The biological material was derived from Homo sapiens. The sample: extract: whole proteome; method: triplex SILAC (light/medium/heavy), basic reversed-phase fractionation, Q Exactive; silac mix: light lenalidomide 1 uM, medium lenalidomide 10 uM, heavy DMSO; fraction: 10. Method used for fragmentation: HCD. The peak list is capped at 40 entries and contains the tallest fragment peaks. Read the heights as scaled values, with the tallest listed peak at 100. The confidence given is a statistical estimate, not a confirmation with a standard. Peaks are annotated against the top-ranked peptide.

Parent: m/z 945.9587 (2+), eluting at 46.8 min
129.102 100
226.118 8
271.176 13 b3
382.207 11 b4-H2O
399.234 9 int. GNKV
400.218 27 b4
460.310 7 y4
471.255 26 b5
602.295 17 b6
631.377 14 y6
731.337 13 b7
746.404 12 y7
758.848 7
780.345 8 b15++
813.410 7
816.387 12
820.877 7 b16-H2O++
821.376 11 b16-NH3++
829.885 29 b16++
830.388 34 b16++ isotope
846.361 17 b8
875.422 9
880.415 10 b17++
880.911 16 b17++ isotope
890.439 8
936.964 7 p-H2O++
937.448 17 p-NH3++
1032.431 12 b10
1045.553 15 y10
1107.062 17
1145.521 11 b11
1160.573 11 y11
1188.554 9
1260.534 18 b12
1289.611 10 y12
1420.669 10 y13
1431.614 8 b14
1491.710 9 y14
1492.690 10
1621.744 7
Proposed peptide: AAKEAMEDGEIDGNKVTL [confident, 99%]
PTMs: none
Molecular formula: C78H131N21O31S
Theoretical neutral mass: 1889.9041 Da
Mass error: -0.6 ppm
Intensity explained: 68%
Backbone bonds with an ion: 13 of 17
Observed mass: 1889.903 Da
Order taken from the database: A1-K3, G9-E10, G13-N14